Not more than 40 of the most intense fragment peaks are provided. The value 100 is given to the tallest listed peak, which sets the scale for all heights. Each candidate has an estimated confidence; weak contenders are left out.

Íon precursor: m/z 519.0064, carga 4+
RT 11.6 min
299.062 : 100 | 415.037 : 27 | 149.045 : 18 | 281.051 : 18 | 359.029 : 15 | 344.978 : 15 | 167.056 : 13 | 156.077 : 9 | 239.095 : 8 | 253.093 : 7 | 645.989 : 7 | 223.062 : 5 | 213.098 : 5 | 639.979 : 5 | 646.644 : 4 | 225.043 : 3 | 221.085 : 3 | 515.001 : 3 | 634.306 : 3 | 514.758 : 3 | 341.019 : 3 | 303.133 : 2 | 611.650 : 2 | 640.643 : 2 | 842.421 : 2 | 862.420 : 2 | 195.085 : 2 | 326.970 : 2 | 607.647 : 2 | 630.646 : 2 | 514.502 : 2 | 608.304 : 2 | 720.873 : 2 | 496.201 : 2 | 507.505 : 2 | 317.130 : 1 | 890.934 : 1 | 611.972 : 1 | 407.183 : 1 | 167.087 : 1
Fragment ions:
- 156.077: y1+
- 253.093: b2+
- 645.989: y16+++
- 213.098: y2+
- 639.979: b16+++
- 634.306: y6+
- 514.758: prec-NH3++++
- 862.420: b14++
- 607.647: y15+++
- 514.502: prec-H2O++++
- 720.873: y12++
- 496.201: b4+
- 317.130: b5++
- 407.183: y4+
Best match: HDWGHEKQRKHNLGHGH (99%)
Mods: none
Precursor error: +0.7 ppm
Intensity explained: 16%
Bond coverage: 9 of 16
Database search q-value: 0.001
Source protein: Kininogen-1 (KNG1, P01042)
Location: 429-445
Order taken from the database: W3-G4, E6-H11, N12-L13

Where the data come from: Sample origin: Homo sapiens. A protease was not used on the sample before the peptides were measured. Data acquired on Q Exactive HF.